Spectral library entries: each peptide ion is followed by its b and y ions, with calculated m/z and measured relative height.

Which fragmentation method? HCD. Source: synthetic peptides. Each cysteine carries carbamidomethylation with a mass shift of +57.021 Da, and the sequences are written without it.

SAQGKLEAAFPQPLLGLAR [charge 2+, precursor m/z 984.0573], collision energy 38
159.076 15 b2
175.119 20 y1
246.156 7 y2
287.135 15 b3
344.156 17 b4
359.240 2 y3
416.262 15 y4
472.251 8 b5
529.346 8 y5
585.336 24 b6
714.378 9 b7
739.482 27 y7
785.415 4 b8
856.452 4 b9
867.541 6 y8
964.594 100 y9
1111.662 37 y10
1182.699 37 y11
1253.736 38 y12
1382.779 39 y13
1495.863 36 y14
1623.958 3 y15
1680.979 4 y16

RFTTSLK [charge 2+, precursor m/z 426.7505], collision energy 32
147.113 66 y1
260.197 13 y2
304.177 2 b2
347.229 4 y3
405.224 4 b3
448.277 2 y4
506.272 13 b4
593.304 100 b5
696.393 3 y6
706.388 45 b6

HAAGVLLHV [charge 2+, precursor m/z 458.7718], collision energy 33
118.086 4 y1
209.103 67 b2
255.145 100 y2
275.161 1 b6++
280.140 6 b3
337.162 8 b4
368.229 15 y3
400.232 8 b8++
436.230 31 b5
481.313 6 y4
549.314 62 b6
580.382 1 y5
637.403 4 y6
662.398 53 b7
708.440 13 y7
779.477 13 y8

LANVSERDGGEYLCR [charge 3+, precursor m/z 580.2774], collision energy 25
175.119 1 y1
185.128 20 b2
299.171 13 b3
306.152 1 y4++
335.150 1 y2
398.240 4 b4
448.234 3 y3
471.736 1 b9++
485.272 1 b5
563.259 2 y9++
564.768 1 b11++
611.297 4 y4
627.780 7 y10++
646.299 1 b12++
671.296 71 y11++
720.830 24 y12++
740.340 1 y5
777.852 100 y13++
797.361 1 y6
813.370 37 y14++
854.383 2 y7
969.409 1 y8
999.485 1 b10
1128.528 1 b11